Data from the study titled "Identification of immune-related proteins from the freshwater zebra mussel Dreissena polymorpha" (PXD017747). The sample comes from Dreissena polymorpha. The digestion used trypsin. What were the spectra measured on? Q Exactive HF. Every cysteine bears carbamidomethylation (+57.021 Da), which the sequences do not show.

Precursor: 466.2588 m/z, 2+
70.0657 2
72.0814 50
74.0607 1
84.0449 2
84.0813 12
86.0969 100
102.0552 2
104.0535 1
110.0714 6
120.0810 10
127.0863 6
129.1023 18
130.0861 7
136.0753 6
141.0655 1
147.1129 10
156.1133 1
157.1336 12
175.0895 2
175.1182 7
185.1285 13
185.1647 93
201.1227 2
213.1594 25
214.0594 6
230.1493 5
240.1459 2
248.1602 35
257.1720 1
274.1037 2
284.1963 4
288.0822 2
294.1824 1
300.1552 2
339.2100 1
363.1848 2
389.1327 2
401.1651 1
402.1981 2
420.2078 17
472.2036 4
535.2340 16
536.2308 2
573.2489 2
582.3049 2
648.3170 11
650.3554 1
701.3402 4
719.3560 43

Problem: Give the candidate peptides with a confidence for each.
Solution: VIALDGDTK - 0.99

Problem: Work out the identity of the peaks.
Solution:
72.0814	immonium V
74.0607	immonium T
84.0813	immonium K-NH3
86.0969	immonium L/I
129.1023	y1-H2O
130.0861	y1-NH3
147.1129	y1
157.1336	int IA-CO
185.1285	int IA
185.1647	a2
213.1594	b2
230.1493	y2-H2O
248.1602	y2
274.1037	int GDT
284.1963	b3
288.0822	int DGD
300.1552	int ALD
363.1848	y3
389.1327	int DGDT
401.1651	int LDGD
402.1981	y4-H2O
420.2078	y4
535.2340	y5
648.3170	y6
701.3402	y7-H2O
719.3560	y7

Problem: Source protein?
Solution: transketolase (DPMN_120702, A0A9D4GS34), residues 339 to 347 (other genes whose proteins hold it: 1).

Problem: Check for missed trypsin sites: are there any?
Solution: Count: 0.